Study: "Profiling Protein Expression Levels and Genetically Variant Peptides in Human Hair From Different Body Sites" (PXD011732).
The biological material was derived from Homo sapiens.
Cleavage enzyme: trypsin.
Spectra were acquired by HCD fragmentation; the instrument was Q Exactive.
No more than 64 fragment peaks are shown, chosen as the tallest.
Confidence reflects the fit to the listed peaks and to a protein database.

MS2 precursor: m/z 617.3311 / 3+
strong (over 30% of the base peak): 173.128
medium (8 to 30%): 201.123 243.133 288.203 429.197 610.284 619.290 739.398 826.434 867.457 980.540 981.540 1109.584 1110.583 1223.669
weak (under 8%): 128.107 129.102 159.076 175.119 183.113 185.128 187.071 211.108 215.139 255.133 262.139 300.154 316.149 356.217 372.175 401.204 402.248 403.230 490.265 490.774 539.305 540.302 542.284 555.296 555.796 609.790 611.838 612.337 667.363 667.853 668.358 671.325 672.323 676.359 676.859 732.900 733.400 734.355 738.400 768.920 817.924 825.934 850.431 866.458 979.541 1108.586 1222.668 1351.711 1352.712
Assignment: TVNALEIELQAQHN[+0.9840]LR - 85%; alternatively TVNALEIELQAQ[+0.9840]HNLR - 15%
The fragments leave the site open.
PTMs: deamidation on N14 | Calculated monoisotopic mass: 1848.9694 Da | Share of listed intensity explained: 59% | Bonds covered: 13 of 15
What each peak is, assuming the first: 173.128 [a2] | 201.123 [b2] | 288.203 [y2] | 1110.583 [y9 isotope] | 739.398 [y6] | 1109.584 [y9] | 867.457 [y7] | 981.540 [y8 isotope] | 980.540 [y8] | 1223.669 [y10 isotope] | 175.119 [y1] | 668.358 [y5] | 612.337 [y10^2 isotope] | 183.113 [b2-18] | 1222.668 [y10] | 866.458 [y15-17^2] | 540.302 [y4] | 667.363 [y11-18^2] | 611.838 [y10^2] | 262.139 [y4-17^2] | 403.230 [y3] | 676.359 [y11^2] | 555.796 [y9^2 isotope] | 732.900 [y12^2] | 667.853 [y11-17^2] | 555.296 [y9^2] | 1351.711 [y11] | 490.774 [y8^2] | 850.431 [y7-17]